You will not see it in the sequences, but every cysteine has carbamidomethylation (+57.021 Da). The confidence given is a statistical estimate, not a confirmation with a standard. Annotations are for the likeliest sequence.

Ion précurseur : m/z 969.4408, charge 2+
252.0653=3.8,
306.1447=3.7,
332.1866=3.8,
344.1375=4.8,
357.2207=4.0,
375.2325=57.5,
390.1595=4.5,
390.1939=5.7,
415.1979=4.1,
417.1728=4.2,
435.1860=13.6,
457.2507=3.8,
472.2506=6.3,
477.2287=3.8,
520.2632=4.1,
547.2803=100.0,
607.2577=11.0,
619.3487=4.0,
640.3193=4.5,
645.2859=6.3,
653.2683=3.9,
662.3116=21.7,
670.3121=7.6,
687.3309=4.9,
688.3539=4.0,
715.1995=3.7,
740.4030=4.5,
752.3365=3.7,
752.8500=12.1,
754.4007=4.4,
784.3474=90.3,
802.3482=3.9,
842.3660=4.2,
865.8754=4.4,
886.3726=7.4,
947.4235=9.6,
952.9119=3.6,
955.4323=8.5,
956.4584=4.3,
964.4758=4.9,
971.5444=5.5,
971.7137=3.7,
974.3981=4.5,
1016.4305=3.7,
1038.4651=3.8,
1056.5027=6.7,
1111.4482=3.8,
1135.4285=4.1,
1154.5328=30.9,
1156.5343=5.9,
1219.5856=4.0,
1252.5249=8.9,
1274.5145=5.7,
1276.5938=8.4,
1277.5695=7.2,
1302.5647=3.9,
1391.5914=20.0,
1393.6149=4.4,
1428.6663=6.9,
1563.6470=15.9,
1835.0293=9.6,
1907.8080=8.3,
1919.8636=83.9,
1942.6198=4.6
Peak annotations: 375.2325 y3 +SIR, 547.2803 y5 +GD, 662.3116 y6 +D, 1154.5328 y10, 752.3365 y13²⁺ +IVD[Cation:Na], 306.1447 b3 +FAS, 435.1860 b4 +E, 784.3474 b7 +IVD[Cation:Na], 1391.5914 b12, 1563.6470 b14 +GD, 357.2207 y3-H2O, 472.2506 y4-H2O, 645.2859 y6-NH3, 1274.5145 y11-NH3, 417.1728 b4-H2O
Call: FASEIVDTVYEDGDSIR plus a sodium ion in place of a proton (+21.982 Da), site not determined
How sure: 40%
Other contenders: something unlisted [60%]

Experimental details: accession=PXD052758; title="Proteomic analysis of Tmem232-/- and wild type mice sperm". Sample organism: Mus musculus. Enzyme used for proteolysis: trypsin. MS/MS acquired on timsTOF Pro. Fragments with a clear isotope pattern were recalculated as singly charged ions.